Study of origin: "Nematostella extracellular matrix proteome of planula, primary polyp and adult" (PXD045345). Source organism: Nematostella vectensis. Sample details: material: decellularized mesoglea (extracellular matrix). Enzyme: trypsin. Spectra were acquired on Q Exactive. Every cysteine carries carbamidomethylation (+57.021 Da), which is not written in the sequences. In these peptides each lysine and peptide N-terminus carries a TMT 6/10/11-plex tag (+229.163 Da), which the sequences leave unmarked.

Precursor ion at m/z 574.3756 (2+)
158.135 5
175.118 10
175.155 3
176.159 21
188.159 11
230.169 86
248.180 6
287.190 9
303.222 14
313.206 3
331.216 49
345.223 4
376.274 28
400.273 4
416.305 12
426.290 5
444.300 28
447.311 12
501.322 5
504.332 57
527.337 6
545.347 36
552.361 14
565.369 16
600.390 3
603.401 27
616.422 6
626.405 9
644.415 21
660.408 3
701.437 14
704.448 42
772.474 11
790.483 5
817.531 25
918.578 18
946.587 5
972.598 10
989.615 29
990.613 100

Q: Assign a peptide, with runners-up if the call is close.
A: TITVGAK
Chance of being right: 0.99

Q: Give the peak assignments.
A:
| m/z | ion |
|---|---|
| 376.274 | y1 +K |
| 447.311 | y2 +A |
| 504.332 | y3 +G |
| 603.401 | y4 +V |
| 704.448 | y5 +T |
| 817.531 | y6 +I |
| 331.216 | b1 +T |
| 444.300 | b2 +I |
| 545.347 | b3 +T |
| 644.415 | b4 +V |
| 701.437 | b5 +G |
| 772.474 | b6 +A |
| 426.290 | b2-H2O |
| 527.337 | b3-H2O |
| 626.405 | b4-H2O |
| 303.222 | a1 |
| 416.305 | a2 |
| 616.422 | a4 |
| 565.369 | parent-H2O++ |
| 230.169 | intact tag |

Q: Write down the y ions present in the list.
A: y1, y2, y3, y4, y5 and y6.

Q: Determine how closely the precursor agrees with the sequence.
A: Compared with the calculated m/z (574.3762), the error amounts to -1.0 ppm.

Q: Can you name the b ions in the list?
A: b1, b2, b3, b4, b5 and b6.